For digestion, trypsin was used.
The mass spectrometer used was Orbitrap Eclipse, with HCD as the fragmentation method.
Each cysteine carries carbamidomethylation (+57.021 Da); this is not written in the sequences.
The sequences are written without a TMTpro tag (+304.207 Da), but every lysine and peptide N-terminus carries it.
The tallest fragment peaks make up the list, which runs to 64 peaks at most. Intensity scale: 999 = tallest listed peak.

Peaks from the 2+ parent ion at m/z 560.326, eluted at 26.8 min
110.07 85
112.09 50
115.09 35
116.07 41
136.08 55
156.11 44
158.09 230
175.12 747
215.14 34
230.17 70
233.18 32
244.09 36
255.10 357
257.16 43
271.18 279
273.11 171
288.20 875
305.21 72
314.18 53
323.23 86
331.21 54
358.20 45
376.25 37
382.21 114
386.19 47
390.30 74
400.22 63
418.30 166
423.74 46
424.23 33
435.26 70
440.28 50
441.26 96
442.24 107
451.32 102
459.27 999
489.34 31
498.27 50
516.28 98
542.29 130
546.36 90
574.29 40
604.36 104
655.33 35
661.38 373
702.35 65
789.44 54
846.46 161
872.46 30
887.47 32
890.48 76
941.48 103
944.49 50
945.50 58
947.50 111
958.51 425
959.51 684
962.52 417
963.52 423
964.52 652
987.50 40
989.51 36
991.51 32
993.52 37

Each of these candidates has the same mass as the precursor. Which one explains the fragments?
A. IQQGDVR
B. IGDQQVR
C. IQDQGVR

C, i.e. IQDQGVR.

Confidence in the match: very high, 99%
Identified fragments: {"459.27": "y4", "175.12": "y1", "661.38": "b3", "158.09": "y1-NH3", "418.30": "b1", "846.46": "b5", "442.24": "y4-NH3", "441.26": "y4-H2O", "546.36": "b2", "390.30": "a1", "305.21": "intact tag", "702.35": "y6", "789.44": "b4", "331.21": "y3", "314.18": "y3-NH3", "112.09": "immonium R-NH3", "257.16": "y2-NH3", "574.29": "y5"}